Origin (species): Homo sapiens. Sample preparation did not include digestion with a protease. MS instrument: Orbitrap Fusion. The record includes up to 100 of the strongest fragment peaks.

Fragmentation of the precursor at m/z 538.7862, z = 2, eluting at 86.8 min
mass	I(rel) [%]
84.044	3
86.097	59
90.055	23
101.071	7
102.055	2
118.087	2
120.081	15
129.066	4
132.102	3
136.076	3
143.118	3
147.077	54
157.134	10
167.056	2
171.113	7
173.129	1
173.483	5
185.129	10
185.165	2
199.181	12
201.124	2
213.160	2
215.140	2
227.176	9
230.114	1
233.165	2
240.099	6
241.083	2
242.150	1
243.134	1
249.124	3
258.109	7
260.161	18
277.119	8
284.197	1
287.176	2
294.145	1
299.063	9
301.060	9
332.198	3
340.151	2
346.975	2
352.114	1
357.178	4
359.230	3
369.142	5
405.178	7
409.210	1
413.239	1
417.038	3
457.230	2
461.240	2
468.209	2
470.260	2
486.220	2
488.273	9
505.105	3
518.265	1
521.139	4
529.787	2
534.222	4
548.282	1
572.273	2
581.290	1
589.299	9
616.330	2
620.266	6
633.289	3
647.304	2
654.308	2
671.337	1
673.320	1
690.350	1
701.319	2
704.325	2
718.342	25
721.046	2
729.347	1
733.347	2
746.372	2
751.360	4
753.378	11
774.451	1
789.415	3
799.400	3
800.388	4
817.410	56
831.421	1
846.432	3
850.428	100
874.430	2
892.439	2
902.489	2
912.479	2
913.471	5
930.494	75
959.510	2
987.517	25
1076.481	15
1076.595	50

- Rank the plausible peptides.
  ALFEQEVLGA
Confidence: 99%

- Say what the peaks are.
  [(90.055, "y1"), (147.077, "y2"), (260.161, "y3"), (359.230, "y4"), (488.273, "y5"), (616.330, "y6"), (892.439, "y8"), (185.129, "b2"), (332.198, "b3"), (461.240, "b4"), (589.299, "b5"), (718.342, "b6"), (817.410, "b7"), (930.494, "b8"), (987.517, "b9"), (129.066, "y2-H2O"), (242.150, "y3-H2O"), (470.260, "y5-H2O"), (874.430, "y8-H2O"), (572.273, "b5-NH3"), (701.319, "b6-NH3"), (799.400, "b7-H2O"), (800.388, "b7-NH3"), (912.479, "b8-H2O"), (913.471, "b8-NH3"), (157.134, "a2"), (690.350, "a6"), (789.415, "a7"), (143.118, "internal-LG-CO"), (171.113, "internal-LG"), (185.165, "internal-VL-CO"), (213.160, "internal-VL"), (230.114, "internal-EQ-CO"), (240.099, "internal-EQ-H2O"), (249.124, "internal-FE-CO"), (258.109, "internal-EQ"), (277.119, "internal-FE"), (357.178, "internal-QEV"), (405.178, "internal-FEQ"), (486.220, "internal-EQEV"), (518.265, "internal-LFEQ"), (534.222, "internal-FEQE"), (84.044, "immonium E-H2O"), (86.097, "immonium L/I"), (101.071, "immonium Q"), (102.055, "immonium E"), (120.081, "immonium F")]